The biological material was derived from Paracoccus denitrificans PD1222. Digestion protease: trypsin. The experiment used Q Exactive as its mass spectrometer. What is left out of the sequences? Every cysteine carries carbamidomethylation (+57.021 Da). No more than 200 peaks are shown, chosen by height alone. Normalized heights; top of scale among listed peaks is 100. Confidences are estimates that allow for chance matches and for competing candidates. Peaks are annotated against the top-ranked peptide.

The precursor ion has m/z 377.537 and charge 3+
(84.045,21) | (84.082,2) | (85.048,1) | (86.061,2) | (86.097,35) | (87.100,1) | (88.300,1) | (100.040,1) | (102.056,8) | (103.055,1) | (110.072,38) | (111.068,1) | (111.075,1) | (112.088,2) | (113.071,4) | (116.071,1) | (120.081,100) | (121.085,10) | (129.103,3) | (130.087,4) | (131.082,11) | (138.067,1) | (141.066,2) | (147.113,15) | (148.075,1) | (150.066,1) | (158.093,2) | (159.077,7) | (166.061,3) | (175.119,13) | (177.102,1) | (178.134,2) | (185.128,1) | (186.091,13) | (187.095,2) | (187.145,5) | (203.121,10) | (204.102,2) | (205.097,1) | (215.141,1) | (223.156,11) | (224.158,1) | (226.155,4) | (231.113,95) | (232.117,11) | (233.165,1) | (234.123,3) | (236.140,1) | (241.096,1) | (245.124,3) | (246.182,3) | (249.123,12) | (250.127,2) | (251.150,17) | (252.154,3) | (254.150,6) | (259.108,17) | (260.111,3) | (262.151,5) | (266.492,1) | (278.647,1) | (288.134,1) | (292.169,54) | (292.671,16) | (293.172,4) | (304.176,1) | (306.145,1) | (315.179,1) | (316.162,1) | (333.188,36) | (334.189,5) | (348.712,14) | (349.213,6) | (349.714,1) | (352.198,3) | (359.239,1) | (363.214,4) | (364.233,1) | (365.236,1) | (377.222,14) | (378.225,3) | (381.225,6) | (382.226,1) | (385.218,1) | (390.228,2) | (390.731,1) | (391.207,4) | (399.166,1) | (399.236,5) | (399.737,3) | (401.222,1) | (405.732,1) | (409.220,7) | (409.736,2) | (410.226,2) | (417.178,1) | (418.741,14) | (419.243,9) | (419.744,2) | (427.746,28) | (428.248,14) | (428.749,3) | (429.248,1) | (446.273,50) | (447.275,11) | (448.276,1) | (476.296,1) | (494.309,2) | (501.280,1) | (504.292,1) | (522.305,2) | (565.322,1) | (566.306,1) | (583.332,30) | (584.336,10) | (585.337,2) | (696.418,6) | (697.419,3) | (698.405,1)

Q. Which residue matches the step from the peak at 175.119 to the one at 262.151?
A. Difference 87.032, in line with serine (S) (residue mass 87.032).

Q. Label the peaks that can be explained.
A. E-H2O immonium 84.045 | E-H2O immonium iso1 85.048 | L/I immonium 86.097 | L/I immonium iso1 87.100 | a1 102.056 | H immonium 110.072 | H immonium iso1 111.075 | R-NH3 immonium 112.088 | F immonium 120.081 | F immonium iso1 121.085 | GT-CO internal 131.082 | GT-H2O internal 141.066 | y1-NH3 158.093 | GT internal 159.077 | y1 175.119 | FG-CO internal 177.102 | IA internal 185.128 | TL-CO internal 187.145 | FG internal 205.097 | TL internal 215.141 | LH-CO internal 223.156 | LH-CO internal iso1 224.158 | y2-NH3 245.124 | a2 249.123 | a2 iso1 250.127 | LH internal 251.150 | LH internal iso1 252.154 | b2-H2O 259.108 | b2-H2O iso1 260.111 | y2 262.151 | y7^3 266.492 | y5^2 292.169 | y5^2 iso1 292.671 | y5^2 iso2 293.172 | a3 306.145 | y3-H2O 315.179 | y3-NH3 316.162 | y3 333.188 | TLH-H2O internal 334.189 | y6^2 348.712 | y6^2 iso1 349.213 | y6^2 iso2 349.714 | TLH internal 352.198 | LHI internal 364.233 | y7-H2O^2 390.228 | y7-H2O^2 iso1 390.731 | y7^2 399.236 | y7^2 iso1 399.737 | GTLH internal 409.220 | GTLH internal iso1 410.226 | b4-H2O 417.178 | y8-H2O^2 418.741 | y8-H2O^2 iso1 419.243 | y8-H2O^2 iso2 419.744 | y8^2 427.746 | y8^2 iso1 428.248 | y8^2 iso2 428.749 | y8^2 iso3 429.248 | y4 446.273 | y4 iso1 447.275 | y4 iso2 448.276 | y9^2 501.280 | y5-H2O 565.322 | y5-NH3 566.306 | y5 583.332 | y5 iso1 584.336 | y5 iso2 585.337 | y6 696.418 | y6 iso1 697.419

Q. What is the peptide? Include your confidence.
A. EFGTLHIASR (firm)